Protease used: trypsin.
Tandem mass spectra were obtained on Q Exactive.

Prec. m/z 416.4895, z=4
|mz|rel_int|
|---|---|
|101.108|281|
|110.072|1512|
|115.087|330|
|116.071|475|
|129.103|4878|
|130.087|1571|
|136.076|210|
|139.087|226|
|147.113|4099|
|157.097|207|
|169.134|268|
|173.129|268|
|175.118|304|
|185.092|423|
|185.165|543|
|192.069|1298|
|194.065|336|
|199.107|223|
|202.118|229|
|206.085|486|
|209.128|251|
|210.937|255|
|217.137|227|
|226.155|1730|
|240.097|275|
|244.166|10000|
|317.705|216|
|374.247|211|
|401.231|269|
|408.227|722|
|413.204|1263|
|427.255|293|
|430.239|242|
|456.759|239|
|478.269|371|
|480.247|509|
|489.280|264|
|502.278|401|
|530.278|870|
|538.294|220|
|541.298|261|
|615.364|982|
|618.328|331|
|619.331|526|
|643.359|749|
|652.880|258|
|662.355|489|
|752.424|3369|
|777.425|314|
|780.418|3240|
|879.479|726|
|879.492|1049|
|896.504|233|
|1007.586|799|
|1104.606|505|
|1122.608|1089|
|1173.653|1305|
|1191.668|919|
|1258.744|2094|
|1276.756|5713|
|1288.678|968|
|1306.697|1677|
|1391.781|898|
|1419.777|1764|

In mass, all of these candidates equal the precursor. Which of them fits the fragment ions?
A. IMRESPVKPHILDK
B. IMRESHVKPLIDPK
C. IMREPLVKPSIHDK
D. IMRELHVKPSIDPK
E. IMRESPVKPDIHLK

IMRELHVKPSIDPK (D). Matched b and y ions: 5 for A, 7 for B, 3 for C, 11 for D and 4 for E.

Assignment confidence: almost certain
Peak labels: 101.108 -> immonium K, 110.072 -> immonium H, 129.103 -> y1-H2O, 130.087 -> y1-NH3, 147.113 -> y1, 157.097 -> internal PS-CO, 185.092 -> internal PS, 217.137 -> a2, 226.155 -> y2-H2O, 244.166 -> y2, 401.231 -> b3, 413.204 -> internal PSID, 502.278 -> y9-NH3(2+), 530.278 -> b4, 541.298 -> y5-H2O, 615.364 -> a5, 643.359 -> b5, 652.880 -> b11(2+), 752.424 -> a6, 780.418 -> b6, 879.492 -> b7, 1007.586 -> b8, 1173.653 -> b10-H2O, 1191.668 -> b10, 1391.781 -> a12, 1419.777 -> b12